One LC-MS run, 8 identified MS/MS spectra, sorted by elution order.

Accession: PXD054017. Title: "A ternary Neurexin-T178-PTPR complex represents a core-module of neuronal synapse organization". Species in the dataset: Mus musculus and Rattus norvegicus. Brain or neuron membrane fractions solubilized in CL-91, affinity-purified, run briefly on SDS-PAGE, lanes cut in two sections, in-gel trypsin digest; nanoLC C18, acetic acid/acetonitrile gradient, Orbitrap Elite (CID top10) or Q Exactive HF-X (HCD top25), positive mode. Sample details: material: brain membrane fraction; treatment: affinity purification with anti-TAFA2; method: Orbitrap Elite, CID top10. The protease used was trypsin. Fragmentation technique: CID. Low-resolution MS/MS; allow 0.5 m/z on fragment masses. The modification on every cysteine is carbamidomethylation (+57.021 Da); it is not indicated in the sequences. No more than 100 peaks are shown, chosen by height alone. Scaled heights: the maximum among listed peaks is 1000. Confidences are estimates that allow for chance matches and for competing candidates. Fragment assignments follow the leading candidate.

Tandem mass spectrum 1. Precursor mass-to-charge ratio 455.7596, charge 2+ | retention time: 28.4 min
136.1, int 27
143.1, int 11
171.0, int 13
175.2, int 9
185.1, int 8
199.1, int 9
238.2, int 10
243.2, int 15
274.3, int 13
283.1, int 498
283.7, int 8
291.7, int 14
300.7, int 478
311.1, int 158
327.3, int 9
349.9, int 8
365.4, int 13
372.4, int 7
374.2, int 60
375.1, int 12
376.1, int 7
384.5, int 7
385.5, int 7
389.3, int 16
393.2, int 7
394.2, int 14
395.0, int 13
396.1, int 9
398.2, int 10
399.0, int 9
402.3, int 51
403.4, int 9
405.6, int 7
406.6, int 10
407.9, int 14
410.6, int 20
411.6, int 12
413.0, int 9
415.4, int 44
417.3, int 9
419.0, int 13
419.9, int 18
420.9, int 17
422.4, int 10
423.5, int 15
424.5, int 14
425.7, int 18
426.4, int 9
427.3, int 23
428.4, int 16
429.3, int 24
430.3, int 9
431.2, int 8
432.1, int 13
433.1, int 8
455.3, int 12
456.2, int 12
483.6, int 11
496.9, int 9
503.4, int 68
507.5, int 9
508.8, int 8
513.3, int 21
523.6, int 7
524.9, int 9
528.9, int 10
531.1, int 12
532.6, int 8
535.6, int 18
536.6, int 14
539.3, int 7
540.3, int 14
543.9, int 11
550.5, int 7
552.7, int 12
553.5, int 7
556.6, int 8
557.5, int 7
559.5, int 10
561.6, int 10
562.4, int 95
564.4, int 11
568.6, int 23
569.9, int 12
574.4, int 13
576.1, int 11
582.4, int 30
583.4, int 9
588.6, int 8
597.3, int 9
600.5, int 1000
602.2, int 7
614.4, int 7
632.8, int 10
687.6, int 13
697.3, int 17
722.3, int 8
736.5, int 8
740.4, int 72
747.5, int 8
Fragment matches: 402.3 (y3) | 503.4 (y4) | 600.5 (y5) | 300.7 (y5(2+)) | 374.2 (y6(2+)) | 311.1 (b2) | 582.4 (y5-18) | 283.1 (a2) | 403.4 (y3+i) | 583.4 (y5-18+i)
Peptide: YFPTKVR, probability 90%
Chemical formula: C44H67N11O10; Observed mass: 909.505 Da

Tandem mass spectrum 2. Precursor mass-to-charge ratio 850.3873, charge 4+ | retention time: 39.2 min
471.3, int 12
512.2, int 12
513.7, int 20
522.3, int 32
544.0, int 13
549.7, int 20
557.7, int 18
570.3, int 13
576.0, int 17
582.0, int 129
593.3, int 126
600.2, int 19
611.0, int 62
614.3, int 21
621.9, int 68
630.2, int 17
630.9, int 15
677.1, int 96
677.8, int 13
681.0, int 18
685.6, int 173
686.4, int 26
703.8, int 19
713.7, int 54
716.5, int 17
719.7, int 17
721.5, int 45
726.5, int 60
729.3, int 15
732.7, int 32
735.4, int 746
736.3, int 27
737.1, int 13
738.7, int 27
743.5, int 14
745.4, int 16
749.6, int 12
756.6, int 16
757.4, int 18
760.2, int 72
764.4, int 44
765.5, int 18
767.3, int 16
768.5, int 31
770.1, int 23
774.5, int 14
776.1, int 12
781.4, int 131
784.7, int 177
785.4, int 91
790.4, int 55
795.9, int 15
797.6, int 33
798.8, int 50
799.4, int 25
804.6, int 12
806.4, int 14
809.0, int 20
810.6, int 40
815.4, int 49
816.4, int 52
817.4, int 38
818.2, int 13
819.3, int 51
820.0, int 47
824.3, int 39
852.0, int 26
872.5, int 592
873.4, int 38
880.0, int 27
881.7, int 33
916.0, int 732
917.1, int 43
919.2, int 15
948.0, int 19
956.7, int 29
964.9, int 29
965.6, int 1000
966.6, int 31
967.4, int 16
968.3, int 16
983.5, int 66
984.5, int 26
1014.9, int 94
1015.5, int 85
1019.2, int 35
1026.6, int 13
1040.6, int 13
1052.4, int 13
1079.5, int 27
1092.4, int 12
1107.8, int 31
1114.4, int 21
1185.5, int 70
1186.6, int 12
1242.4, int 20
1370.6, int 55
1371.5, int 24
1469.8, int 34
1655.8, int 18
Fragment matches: 582.0 (y16(3+)) | 916.0 (y17(2+)) | 965.6 (y18(2+)) | 1014.9 (y19(2+)) | 1107.8 (y21(2+)) | 1114.4 (b10) | 1185.5 (b11) | 593.3 (b11(2+)) | 1242.4 (b12) | 621.9 (b12(2+)) | 1370.6 (b13) | 685.6 (b13(2+)) | 1469.8 (b14) | 735.4 (b14(2+)) | 784.7 (b15(2+)) | 815.4 (y7-17) | 983.5 (b9-17) | 677.1 (y19(3+) or b13-18(2+)) | 872.5 (y16(2+) or b8) | 1186.6 (b11+i) | 1371.5 (b13+i)
Peptide: (pyro)-QSEPNSMDKNAGQVVSPQSAPACAENKNDVSR, probability 90%
Chemical formula: C136H220N44O54S2; Observed mass: 3397.520 Da

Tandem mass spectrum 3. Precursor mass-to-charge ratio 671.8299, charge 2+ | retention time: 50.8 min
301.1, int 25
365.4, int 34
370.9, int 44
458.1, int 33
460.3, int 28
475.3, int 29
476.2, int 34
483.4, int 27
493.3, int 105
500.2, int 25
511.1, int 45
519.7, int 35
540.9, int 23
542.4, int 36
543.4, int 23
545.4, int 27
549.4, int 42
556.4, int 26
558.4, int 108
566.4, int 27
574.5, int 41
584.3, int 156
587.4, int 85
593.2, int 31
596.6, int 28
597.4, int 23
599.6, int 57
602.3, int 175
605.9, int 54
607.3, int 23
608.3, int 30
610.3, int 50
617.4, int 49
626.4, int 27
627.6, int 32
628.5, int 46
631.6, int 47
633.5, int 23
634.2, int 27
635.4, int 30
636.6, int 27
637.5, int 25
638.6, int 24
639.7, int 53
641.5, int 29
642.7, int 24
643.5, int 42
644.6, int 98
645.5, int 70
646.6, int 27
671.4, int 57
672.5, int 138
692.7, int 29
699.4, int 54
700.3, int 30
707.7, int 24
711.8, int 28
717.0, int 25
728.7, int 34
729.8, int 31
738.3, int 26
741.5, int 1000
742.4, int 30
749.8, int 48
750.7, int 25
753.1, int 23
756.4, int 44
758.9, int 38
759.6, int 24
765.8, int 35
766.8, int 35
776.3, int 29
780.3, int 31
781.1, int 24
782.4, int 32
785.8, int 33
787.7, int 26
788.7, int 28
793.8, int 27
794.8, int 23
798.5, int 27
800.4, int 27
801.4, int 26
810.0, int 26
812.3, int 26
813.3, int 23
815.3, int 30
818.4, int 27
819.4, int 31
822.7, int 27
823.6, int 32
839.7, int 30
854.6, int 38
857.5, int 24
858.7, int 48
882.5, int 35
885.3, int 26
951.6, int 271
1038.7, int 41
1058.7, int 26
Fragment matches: 587.4 (y5) | 644.6 (y6) | 741.5 (y7) | 854.6 (y8) | 951.6 (y9) | 1038.7 (y10) | 602.3 (b6) | 699.4 (b7) | 756.4 (b8) | 584.3 (b6-18) | 700.3 (b7+i) | 742.4 (y7+i)
Peptide: GSCSPLPGPPFAR, probability 99%
Chemical formula: C59H91N17O17S; Observed mass: 1341.645 Da

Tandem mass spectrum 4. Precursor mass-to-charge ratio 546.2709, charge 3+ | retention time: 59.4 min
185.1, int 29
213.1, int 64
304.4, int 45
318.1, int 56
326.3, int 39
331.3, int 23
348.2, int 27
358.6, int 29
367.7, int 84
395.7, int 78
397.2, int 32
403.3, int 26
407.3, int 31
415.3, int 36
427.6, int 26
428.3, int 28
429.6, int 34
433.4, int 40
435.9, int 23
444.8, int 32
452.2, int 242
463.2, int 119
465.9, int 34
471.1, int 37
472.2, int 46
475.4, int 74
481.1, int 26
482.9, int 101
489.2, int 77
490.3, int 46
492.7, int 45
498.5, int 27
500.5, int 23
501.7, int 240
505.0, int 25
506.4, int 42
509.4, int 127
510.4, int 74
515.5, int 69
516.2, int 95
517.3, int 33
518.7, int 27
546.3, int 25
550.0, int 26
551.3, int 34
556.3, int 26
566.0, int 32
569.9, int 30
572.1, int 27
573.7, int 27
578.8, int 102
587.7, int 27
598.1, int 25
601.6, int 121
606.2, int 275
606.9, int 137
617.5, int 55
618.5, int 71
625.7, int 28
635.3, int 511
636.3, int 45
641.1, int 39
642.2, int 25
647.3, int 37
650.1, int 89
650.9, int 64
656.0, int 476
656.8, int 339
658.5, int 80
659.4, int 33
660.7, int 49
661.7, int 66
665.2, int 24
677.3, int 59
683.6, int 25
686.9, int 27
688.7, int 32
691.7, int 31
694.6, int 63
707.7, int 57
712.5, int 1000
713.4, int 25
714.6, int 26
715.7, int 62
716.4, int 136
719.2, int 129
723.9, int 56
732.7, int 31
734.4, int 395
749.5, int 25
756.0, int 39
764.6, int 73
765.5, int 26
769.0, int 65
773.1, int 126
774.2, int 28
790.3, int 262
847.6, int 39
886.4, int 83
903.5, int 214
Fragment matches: 348.2 (y3) | 463.2 (y4) | 635.3 (y6) | 734.4 (y7) | 367.7 (y7(2+)) | 677.3 (b6) | 790.3 (b7) | 903.5 (b8) | 452.2 (b8(2+)) | 501.7 (b9(2+)) | 516.2 (y5-18) | 886.4 (b8-17) | 578.8 (b11-18(2+)) | 517.3 (y5-18+i)
Peptide: TAM(ox)WGNLLVTADNSK, probability 95%
Chemical formula: C70H113N19O24S; Observed mass: 1635.791 Da

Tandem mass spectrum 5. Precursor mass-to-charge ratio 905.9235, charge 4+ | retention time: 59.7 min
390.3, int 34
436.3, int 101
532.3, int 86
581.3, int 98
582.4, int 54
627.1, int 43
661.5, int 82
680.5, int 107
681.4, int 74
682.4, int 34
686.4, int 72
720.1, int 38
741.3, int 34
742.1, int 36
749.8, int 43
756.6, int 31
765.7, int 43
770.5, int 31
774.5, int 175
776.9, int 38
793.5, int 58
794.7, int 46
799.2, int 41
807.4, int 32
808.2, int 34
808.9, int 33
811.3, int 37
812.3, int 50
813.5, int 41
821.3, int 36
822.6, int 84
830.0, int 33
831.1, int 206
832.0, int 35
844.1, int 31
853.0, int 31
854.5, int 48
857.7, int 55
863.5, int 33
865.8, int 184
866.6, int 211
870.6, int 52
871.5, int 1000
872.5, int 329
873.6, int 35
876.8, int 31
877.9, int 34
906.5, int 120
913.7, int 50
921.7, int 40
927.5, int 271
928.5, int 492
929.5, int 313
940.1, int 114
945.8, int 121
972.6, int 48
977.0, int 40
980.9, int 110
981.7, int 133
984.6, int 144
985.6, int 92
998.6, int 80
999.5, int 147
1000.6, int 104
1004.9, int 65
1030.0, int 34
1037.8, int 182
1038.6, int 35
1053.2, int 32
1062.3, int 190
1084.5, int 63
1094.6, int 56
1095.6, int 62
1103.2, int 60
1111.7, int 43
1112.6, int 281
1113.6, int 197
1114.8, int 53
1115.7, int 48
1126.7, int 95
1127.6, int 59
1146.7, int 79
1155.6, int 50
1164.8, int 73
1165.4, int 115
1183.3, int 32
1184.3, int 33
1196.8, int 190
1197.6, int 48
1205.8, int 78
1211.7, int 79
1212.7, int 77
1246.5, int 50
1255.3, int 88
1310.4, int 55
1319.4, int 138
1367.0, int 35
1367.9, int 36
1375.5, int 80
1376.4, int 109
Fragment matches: 532.3 (y4) | 661.5 (y5) | 871.5 (y7) | 436.3 (y7(2+)) | 984.6 (y8) | 1112.6 (y9) | 1211.7 (y10) | 945.8 (y16(2+)) | 980.9 (y17(2+)) | 1037.8 (y18(2+)) | 1103.2 (y19(2+)) | 686.4 (b6) | 831.1 (b14(2+)) | 866.6 (b15(2+)) | 940.1 (b16(2+)) | 1062.3 (b18(2+)) | 1126.7 (b19(2+)) | 1255.3 (b22(2+)) | 1319.4 (b23(2+)) | 1375.5 (b24(2+)) | 1196.8 (b21-18(2+)) | 774.5 (y6 or b13(2+)) | 872.5 (y7+i) | 985.6 (y8+i) | 1113.6 (y9+i)
Peptide: KLEDAEKEEEQSMLAM(ox)EDEGTVQLPLEGHYR, probability 98%
Chemical formula: C152H242N40O58S2; Observed mass: 3619.665 Da

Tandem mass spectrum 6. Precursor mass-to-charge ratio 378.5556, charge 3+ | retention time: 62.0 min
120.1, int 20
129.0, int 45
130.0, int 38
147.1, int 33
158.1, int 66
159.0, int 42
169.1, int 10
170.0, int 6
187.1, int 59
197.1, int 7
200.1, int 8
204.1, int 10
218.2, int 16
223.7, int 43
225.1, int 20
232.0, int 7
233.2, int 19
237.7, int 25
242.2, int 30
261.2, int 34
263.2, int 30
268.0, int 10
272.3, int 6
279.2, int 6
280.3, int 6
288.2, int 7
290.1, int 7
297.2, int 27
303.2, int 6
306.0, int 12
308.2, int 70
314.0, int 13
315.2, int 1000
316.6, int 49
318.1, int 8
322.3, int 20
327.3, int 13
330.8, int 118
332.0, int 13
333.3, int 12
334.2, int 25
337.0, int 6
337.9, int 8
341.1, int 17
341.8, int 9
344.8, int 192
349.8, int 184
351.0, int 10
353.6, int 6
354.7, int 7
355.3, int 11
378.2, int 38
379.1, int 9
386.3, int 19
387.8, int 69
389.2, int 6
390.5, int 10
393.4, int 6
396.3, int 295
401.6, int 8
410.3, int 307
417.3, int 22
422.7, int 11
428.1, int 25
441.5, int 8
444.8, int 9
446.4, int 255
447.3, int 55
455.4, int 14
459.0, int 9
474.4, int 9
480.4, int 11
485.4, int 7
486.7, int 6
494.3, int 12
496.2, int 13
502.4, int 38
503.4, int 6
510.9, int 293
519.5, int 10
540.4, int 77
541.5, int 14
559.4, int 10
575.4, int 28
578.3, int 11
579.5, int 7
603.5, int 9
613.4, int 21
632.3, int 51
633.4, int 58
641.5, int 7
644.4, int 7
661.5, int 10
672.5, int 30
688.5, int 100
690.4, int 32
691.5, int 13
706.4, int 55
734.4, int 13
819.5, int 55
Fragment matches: 147.1 (y1) | 315.2 (y3) | 446.4 (y4) | 223.7 (y4(2+)) | 632.3 (y5) | 510.9 (y8(2+)) | 242.2 (b2) | 502.4 (b4) | 688.5 (b5) | 344.8 (b5(2+)) | 819.5 (b6) | 410.3 (b6(2+)) | 297.2 (y3-18) | 120.1 (immonium F) | 447.3 (y4+i) | 503.4 (b4+i)
Peptide: IKLFWMPAK, probability 99%
Chemical formula: C57H88N12O10S; Observed mass: 1132.645 Da

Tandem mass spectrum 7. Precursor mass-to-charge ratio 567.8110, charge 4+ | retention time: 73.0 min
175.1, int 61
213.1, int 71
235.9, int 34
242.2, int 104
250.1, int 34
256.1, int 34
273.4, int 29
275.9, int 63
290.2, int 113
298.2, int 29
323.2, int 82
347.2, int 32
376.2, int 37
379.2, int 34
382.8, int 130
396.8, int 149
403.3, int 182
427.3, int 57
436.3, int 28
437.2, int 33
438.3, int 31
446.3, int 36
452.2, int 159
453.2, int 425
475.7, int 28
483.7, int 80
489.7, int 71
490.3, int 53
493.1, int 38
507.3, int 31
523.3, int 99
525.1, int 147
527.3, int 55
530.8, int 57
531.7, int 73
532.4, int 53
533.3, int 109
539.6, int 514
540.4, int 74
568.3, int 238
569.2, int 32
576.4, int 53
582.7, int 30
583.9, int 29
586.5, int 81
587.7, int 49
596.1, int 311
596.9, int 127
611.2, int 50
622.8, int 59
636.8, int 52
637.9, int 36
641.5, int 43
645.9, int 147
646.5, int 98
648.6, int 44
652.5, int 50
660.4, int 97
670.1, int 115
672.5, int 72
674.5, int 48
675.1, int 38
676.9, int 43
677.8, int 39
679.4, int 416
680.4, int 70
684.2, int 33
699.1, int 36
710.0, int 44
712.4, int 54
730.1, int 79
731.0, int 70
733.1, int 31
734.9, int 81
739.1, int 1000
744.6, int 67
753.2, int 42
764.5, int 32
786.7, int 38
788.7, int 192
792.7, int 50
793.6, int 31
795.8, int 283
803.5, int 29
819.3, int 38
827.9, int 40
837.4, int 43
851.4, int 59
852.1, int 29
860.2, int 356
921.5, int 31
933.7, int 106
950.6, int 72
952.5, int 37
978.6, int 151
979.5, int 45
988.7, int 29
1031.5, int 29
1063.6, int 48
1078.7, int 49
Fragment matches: 175.1 (y1) | 290.2 (y2) | 403.3 (y3) | 679.4 (y5) | 396.8 (y6(2+)) | 921.5 (y7) | 978.6 (y8) | 596.1 (y10(2+)) | 788.7 (y14(2+)) | 242.2 (b2) | 436.3 (b4) | 764.5 (b8) | 382.8 (b8(2+)) | 483.7 (b10(2+)) | 1078.7 (b11) | 645.9 (b13(2+)) | 739.1 (b15(2+)) | 795.8 (b16(2+)) | 860.2 (b17(2+)) | 933.7 (b18(2+)) | 533.3 (y4-17) | 539.6 (b11(2+) or y9(2+)) | 680.4 (y5+i) | 979.5 (y8+i)
Peptide: KIPPGAEASNILVGELEFLDR, probability 99%
Chemical formula: C102H166N26O32; Observed mass: 2267.215 Da

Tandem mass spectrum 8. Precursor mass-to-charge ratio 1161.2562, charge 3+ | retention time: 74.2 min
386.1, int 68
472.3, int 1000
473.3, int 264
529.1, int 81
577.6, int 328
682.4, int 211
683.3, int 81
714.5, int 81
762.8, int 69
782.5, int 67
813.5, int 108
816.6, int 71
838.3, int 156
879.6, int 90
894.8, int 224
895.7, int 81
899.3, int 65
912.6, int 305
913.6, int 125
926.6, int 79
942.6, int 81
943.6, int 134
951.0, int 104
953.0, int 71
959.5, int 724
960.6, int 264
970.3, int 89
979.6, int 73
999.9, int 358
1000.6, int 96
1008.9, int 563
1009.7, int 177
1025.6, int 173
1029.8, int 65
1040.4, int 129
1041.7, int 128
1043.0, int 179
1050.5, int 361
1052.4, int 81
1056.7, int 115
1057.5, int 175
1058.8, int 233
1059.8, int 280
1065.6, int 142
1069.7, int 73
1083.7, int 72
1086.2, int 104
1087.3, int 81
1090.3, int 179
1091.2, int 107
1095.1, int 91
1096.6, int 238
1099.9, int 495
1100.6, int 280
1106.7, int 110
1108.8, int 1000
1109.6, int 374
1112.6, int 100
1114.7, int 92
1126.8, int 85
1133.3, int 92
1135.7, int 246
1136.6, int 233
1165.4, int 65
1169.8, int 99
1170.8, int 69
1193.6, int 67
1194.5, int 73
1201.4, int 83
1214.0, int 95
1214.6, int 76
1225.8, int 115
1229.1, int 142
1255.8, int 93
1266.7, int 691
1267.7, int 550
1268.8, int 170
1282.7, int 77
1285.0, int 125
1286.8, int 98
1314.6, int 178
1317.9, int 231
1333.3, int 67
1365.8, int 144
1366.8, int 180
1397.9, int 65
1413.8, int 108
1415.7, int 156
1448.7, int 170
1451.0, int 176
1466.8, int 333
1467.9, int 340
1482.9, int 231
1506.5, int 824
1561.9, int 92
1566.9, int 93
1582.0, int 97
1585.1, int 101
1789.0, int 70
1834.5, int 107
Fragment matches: 472.3 (y4) | 959.5 (y8) | 577.6 (y10(2+)) | 1266.7 (y11) | 1365.8 (y12) | 1466.8 (y13) | 1099.9 (y19(2+)) | 1506.5 (y27(2+)) | 1095.1 (y29(3+)) | 813.5 (b7) | 912.6 (b8) | 1169.8 (b11) | 1413.8 (b13) | 1789.0 (b16) | 1008.9 (b18(2+)) | 1108.8 (b20(2+)) | 1165.4 (b21(2+)) | 942.6 (y8-17) | 1135.7 (y10-18) | 682.4 (b6-18) | 529.1 (b10(2+) or y9(2+)) | 999.9 (b18-18(2+) or b9) | 1056.7 (y9 or b10) | 1214.0 (b22(2+) or y21(2+)) | 1448.7 (b26(2+) or y13-18) | 473.3 (y4+i) | 683.3 (b6-18+i) | 913.6 (b8+i) | 960.6 (y8+i) | 1170.8 (b11+i) | 1267.7 (y11+i) | 1467.9 (y13+i)
Peptide: AKDRNDLVSGIDEFLDQVTVLPPGEWDPSIR, probability 99%
Chemical formula: C154H241N41O51; Observed mass: 3480.747 Da